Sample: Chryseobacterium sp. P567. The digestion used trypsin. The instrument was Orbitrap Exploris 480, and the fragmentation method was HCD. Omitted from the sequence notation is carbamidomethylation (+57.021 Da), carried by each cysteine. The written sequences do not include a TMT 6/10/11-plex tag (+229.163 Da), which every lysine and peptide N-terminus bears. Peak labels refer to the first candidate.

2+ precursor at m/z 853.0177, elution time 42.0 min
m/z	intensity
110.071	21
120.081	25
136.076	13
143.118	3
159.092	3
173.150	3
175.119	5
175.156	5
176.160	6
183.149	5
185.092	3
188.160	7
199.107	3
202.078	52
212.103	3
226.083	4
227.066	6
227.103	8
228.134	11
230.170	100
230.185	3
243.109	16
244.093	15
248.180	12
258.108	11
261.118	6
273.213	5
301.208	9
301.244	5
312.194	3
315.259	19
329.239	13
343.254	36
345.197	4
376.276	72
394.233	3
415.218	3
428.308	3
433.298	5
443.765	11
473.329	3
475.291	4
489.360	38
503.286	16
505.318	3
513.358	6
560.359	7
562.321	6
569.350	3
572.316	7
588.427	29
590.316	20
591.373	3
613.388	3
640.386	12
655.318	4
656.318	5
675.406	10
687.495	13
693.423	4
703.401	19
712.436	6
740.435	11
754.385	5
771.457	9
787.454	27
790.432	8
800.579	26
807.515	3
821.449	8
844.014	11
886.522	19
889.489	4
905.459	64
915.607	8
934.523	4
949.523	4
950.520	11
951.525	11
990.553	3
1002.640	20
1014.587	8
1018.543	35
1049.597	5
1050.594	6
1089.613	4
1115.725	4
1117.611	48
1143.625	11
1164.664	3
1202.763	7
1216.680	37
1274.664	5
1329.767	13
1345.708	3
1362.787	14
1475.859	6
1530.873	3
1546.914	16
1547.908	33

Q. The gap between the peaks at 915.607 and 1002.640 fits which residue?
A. The gap amounts to 87.033; the matching residue is serine (S) at residue mass 87.032.

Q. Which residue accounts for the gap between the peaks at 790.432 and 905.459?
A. The observed gap, 115.027, agrees with the residue mass of aspartate (D), 115.027.

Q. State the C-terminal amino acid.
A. K, that is, lysine.

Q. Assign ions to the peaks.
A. 376.276 (y1) | 489.360 (y2) | 588.427 (y3) | 687.495 (y4) | 800.579 (y5) | 915.607 (y6) | 1002.640 (y7) | 1115.725 (y8) | 1202.763 (y9) | 1362.787 (y10) | 343.254 (b1) | 503.286 (b2) | 590.316 (b3) | 703.401 (b4) | 790.432 (b5) | 905.459 (b6) | 1018.543 (b7) | 1117.611 (b8) | 1216.680 (b9) | 1329.767 (b10) | 315.259 (a1) | 475.291 (a2) | 562.321 (a3) | 675.406 (a4) | 990.553 (a7) | 1089.613 (a8) | 844.014 (precursor-H2O^2) | 415.218 (int SDLV) | 230.170 (cleaved tag)

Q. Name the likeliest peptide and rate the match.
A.
* LCSISDLVVIK, secure

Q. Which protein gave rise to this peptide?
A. Methyltransferase (EU348_02580, A0A411DIB0, Chryseobacterium indologenes), residues 194 to 204.

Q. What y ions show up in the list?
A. y1, y2, y3, y4, y5, y6, y7, y8, y9 and y10.

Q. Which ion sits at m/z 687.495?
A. Assignment for m/z 687.495: y4, i.e. the last 4 residues (VVIK), charge 1+.

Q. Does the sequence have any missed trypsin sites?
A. The peptide contains none.